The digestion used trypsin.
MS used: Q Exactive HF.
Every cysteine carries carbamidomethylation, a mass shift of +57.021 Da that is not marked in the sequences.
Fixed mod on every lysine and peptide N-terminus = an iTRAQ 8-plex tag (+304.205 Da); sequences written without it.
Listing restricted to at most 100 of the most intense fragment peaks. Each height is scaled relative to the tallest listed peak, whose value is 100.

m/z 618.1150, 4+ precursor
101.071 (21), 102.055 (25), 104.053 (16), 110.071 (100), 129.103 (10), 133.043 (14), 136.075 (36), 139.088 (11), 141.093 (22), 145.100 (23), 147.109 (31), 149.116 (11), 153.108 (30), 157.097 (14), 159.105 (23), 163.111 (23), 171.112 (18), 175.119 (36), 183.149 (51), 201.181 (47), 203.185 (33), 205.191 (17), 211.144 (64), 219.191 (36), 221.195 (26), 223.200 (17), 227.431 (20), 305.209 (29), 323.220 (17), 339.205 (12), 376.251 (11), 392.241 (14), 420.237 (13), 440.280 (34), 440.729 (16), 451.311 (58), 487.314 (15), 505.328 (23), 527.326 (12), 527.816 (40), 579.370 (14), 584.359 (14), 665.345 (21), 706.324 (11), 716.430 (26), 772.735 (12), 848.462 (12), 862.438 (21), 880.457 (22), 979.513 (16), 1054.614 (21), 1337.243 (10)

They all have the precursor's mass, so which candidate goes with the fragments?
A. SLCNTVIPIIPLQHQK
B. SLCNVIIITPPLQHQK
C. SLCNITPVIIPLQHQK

Option A.

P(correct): 99%
Peak assignments:
101.07	imm Q
110.07	imm H
133.04	imm C(cam)
305.21	intact tag
392.24	b1
451.31	y1
487.31	b2-H2O
505.33	b2
527.82	y6 2+
579.37	y2
584.36	y7 2+
665.35	b3
716.43	y3
862.44	b5-H2O
880.46	b5
979.51	b6
1054.61	y6